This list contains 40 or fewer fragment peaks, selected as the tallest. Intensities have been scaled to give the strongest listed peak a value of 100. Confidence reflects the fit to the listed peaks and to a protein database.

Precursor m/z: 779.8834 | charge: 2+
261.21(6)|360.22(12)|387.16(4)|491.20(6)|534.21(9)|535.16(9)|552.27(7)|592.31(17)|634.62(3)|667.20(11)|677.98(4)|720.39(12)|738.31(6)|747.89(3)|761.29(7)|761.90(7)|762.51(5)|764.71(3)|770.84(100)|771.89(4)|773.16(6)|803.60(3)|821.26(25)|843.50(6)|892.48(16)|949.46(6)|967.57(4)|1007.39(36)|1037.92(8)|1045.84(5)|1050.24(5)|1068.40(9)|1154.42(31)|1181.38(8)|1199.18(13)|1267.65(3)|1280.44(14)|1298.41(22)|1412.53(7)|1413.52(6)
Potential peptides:
1. FGSLFDATQTMVNK (prob. 99%)
Modified residues: none
Formula: C69H107N17O22S
Monoisotopic mass: 1557.7497 Da
Bond coverage: 12 of 13
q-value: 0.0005
Precursor neutral mass: 1557.752 Da
What each peak is:
y2	261.21
y3	360.22
b4-H2O	387.16
y4	491.20
b5-H2O	534.21
b5	552.27
y5	592.31
b6	667.20
y12^2+	677.98
y6	720.39
b7	738.31
parent-H2O^2+	770.84
y7 or b8-H2O	821.26
y8	892.48
b9-H2O	949.46
b9	967.57
y9	1007.39
b10-H2O	1050.24
b10	1068.40
y10	1154.42
b11-H2O	1181.38
b11	1199.18
y11	1267.65
b12-H2O	1280.44
b12	1298.41
b13	1412.53
b13 M+1	1413.52

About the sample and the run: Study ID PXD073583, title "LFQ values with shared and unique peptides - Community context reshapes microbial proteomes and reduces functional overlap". Recorded for this sample: medium: YCFA medium. Cleaved with trypsin. The technique used to fragment the peptides was CID. Fragment m/z values are accurate only to about 0.5.